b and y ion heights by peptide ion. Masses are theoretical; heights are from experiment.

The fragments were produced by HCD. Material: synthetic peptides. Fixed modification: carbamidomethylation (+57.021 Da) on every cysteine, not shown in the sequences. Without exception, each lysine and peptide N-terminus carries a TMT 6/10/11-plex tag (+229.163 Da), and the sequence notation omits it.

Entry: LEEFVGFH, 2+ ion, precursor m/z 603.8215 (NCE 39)
<pre>
[156.077,1000] y1
[303.145,100] y2
[343.254,90] b1
[360.167,100] y3
[459.235,30] y4
[472.297,110] b2
[601.339,360] b3
[748.408,410] b4
[847.476,170] b5
[904.498,390] b6
[1051.566,70] b7
</pre>

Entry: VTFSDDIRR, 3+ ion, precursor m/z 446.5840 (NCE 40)
<pre>
[166.114,30] y2++
[175.119,1000] y1
[222.656,990] y3++
[280.169,190] y4++
[329.239,360] b1
[331.220,90] y2
[430.286,360] b2
[444.304,60] y3
[505.257,60] y8++
[559.331,50] y4
[577.355,90] b3
[582.317,40] b8++
[664.387,50] b4
[779.414,70] b5
[894.441,80] b6
</pre>

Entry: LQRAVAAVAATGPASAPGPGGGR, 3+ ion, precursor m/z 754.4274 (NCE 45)
<pre>
[175.119,170] y1
[222.122,60] y5++
[232.140,30] y2
[289.162,40] y3
[299.159,50] y7++
[314.211,140] b3++
[343.254,130] b1
[346.183,60] y4
[349.729,70] b4++
[399.263,120] b5++
[434.782,400] b6++
[443.236,210] y5
[470.301,820] b7++
[471.313,130] b2
[500.258,230] y6
[519.835,640] b8++
[555.353,620] b9++
[590.872,210] b10++
[597.310,1000] y7
[627.414,100] b3
[641.396,50] b11++
[668.347,220] y8
[669.906,70] b12++
[698.451,30] b4
[753.951,10] b14++
[755.379,360] y9
[797.519,50] b5
[826.417,210] y10
[868.557,150] b6
[939.594,350] b7
[980.491,310] y12
[1038.662,140] b8
[1109.699,150] b9
[1180.736,50] b10
[1223.613,90] y15
[1281.784,20] b11
[1322.681,30] y16
[1338.806,60] b12
[1393.718,10] y17
[1464.755,20] y18
</pre>

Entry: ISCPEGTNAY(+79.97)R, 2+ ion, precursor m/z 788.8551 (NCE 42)
<pre>
[175.119,1000] y1
[343.254,640] b1
[418.149,100] y2
[430.286,430] b2
[489.186,140] y3
[590.317,630] b3
[603.229,80] y4
[704.276,60] y5
[761.298,320] y6
[816.412,290] b5
[873.434,130] b6
[987.393,250] y8
[1159.562,70] b9
[1234.456,210] y10
</pre>

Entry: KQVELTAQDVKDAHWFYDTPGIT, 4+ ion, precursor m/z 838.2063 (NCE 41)
<pre>
[120.066,40] y1
[233.150,70] y2
[294.218,40] b1++
[358.247,140] b2++
[387.224,160] y4
[407.781,80] b3++
[472.302,470] b4++
[528.845,360] b5++
[579.368,430] b6++
[587.428,100] b1
[614.887,190] b7++
[643.398,150] b11+++
[678.916,90] b8++
[681.740,1000] b12+++
[705.419,780] b13+++
[715.487,40] b2
[736.430,490] b9++
[751.105,450] b14+++
[785.964,50] b10++
[813.132,50] b15+++
[814.555,40] b3
[862.155,30] b16+++
[943.598,130] b4
[954.851,50] b18+++
[964.593,40] b11++
[1022.106,290] b12++
[1056.682,50] b5
[1057.625,140] b13++
[1126.154,60] b14++
[1157.729,20] b6
[1228.767,20] b7
[1471.852,40] b9
</pre>

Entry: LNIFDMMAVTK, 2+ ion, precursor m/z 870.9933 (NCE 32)
<pre>
[343.254,500] b1
[376.276,500] y1
[457.297,500] b2
[477.323,667] y2
[570.381,500] b3
[576.392,333] y3
[647.429,333] y4
[717.450,167] b4
[778.469,333] y5
[832.477,1000] b5
[909.510,833] y6
[963.517,333] b6
[1024.537,333] y7
[1094.558,333] b7
[1165.595,333] b8
[1171.605,500] y8
[1264.663,333] b9
[1365.711,167] b10
[1398.732,333] y10
</pre>

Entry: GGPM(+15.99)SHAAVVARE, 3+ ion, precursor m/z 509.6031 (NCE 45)
<pre>
[148.060,40] y1
[287.192,100] b1
[304.162,70] y2
[344.213,1000] b2
[375.199,170] y3
[406.700,80] b6++
[426.738,50] y8++
[441.266,120] b3
[442.218,60] b7++
[474.267,160] y4
[477.737,60] b8++
[573.336,190] y5
[588.301,190] b4
[644.373,500] y6
[675.333,130] b5
[715.410,620] y7
[852.469,50] y8
[939.501,30] y9
</pre>

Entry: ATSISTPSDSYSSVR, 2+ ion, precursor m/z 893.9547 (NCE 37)
<pre>
[175.119,490] y1
[274.187,40] y2
[301.207,380] b1
[361.219,50] y3
[402.255,280] b2
[448.251,60] y4
[489.287,460] b3
[602.371,310] b4
[611.315,50] y5
[689.403,360] b5
[698.347,1000] y6
[790.451,390] b6
[813.374,50] y7
[997.458,380] y9
[1089.562,250] b9
[1098.506,130] y10
[1176.595,70] b10
[1185.538,330] y11
[1298.622,80] y12
[1385.654,150] y13
[1486.702,190] y14
[1612.790,70] b14
</pre>

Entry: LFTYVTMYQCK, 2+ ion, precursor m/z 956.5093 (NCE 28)
<pre>
[343.254,1000] b1
[376.276,330] y1
[490.323,640] b2
[536.306,400] y2
[591.370,500] b3
[664.365,340] y3
[754.434,450] b4
[827.428,410] y4
[853.502,600] b5
[954.550,270] b6
[958.469,240] y5
[1059.516,510] y6
[1085.590,140] b7
[1158.585,240] y7
[1248.654,90] b8
[1321.648,130] y8
[1376.712,50] b9
[1422.696,110] y9
[1569.764,90] y10
</pre>

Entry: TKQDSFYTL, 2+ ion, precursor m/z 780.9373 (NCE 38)
<pre>
[132.102,30] y1
[233.150,140] y2
[331.218,50] b1
[466.284,1000] b4++
[509.800,480] b5++
[583.335,470] b6++
[664.866,200] b7++
[688.476,20] b2
[715.390,50] b8++
[816.534,10] b3
[931.561,50] b4
[1018.593,40] b5
[1165.662,30] b6
[1230.657,10] y8
</pre>